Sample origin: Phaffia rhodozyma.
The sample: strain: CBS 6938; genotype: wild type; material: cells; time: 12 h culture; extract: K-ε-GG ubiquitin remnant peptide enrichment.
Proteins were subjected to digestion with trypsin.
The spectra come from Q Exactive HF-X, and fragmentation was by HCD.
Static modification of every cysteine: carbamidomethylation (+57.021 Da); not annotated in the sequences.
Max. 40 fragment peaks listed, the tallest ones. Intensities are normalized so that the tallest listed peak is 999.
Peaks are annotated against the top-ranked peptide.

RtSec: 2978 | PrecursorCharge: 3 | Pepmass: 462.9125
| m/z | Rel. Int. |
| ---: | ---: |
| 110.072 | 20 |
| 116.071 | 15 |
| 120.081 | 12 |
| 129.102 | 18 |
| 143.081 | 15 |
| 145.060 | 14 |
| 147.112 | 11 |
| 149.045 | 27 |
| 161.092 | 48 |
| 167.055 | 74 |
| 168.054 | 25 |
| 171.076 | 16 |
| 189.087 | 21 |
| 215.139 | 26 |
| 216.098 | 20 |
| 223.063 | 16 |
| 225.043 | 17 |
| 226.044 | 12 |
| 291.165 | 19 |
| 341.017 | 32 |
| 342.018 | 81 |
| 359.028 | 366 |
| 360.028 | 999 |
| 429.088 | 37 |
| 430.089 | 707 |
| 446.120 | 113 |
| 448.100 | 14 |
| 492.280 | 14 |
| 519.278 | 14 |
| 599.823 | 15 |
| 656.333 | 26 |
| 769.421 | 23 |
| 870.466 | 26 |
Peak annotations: 110.072 = H immonium, 129.102 = y1-18, 147.112 = y1, 161.092 = a2, 171.076 = b2-18, 189.087 = b2, 291.165 = y3, 492.280 = y9(2+), 519.278 = y5, 599.823 = y12(2+), 656.333 = y6, 769.421 = y7, 870.466 = y8
Peptide call: TSSGALTLHLDSGK - 0.90
Mods: none; Elemental formula: C58H99N17O22; Precursor mass error: +0.4 ppm; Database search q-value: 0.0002; Source protein: Glutathione reductase (A0A0F7SQZ4); Taxon: Phaffia rhodozyma; Order taken from the database: T1-S2, S3-A5, L10-D11, S12-G13